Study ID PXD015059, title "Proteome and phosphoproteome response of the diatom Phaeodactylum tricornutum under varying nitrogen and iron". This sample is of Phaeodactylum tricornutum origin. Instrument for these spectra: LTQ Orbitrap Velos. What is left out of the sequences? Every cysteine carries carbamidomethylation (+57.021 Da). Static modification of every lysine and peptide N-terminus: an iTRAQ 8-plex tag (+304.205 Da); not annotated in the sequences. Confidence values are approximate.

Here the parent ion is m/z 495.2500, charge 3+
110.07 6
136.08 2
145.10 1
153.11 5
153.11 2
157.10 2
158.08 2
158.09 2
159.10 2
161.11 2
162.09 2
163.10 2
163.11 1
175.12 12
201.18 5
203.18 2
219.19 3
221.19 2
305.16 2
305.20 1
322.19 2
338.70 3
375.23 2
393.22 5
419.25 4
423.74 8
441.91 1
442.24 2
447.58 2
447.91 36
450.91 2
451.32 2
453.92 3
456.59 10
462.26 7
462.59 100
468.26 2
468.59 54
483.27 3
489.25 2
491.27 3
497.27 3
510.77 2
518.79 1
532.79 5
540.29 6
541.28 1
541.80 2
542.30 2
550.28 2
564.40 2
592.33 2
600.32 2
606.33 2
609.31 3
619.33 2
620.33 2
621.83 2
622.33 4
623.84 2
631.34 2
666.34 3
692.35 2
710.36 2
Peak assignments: y1 175.12 | y2 322.19 | y3 393.22 | y4 540.29 | b1 419.25 | b3^2 338.70 | y1-NH3 158.09 | y2-NH3 305.16 | y5-H2O 609.31 | y6-H3PO4 710.36 | b5-H3PO4^2 423.74 | b6-H3PO4^2 497.27 | b7-H3PO4^2 532.79 | b8-H3PO4^2 606.33 | parent-H3PO4^3 462.59 | parent-H2O^3 489.25
ID: NTRT(+79.97)SFAFR, 50%; or NTRTS(+79.97)FAFR, 40%; or NT(+79.97)RTSFAFR, 5%
Too few site-determining ions to place the modification firmly.
Neutral mass: 1482.728 Da